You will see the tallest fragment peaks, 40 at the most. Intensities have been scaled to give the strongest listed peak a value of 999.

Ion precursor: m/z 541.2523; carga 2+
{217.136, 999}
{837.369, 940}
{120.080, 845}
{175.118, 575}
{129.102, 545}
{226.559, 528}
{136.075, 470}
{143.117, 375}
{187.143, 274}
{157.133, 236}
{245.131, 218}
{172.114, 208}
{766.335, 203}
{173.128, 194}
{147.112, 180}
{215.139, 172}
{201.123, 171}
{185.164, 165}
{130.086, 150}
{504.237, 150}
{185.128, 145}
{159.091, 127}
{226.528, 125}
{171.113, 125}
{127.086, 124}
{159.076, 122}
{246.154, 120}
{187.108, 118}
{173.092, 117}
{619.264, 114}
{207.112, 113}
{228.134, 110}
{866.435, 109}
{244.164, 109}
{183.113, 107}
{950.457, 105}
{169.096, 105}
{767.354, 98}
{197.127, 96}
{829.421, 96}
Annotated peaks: 217.14 -> a2 | 837.37 -> y7 | 120.08 -> imm. F | 175.12 -> y1 | 157.13 -> internal-IA-CO | 245.13 -> b2 | 766.34 -> y6 | 504.24 -> y4 | 185.13 -> internal-IA | 246.15 -> y2 | 619.26 -> y5 | 950.46 -> y8
Assignment: MIAFN(deam)EEAR (confidence 99%)
Precursor mass error: -0.9 ppm
Intensity explained: 47%
Bond coverage: 7 of 8
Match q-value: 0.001
Neutral mass: 1080.490 Da
Order not shown by the fragments: none

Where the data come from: Digest: trypsin. Instrument = Orbitrap Exploris 480.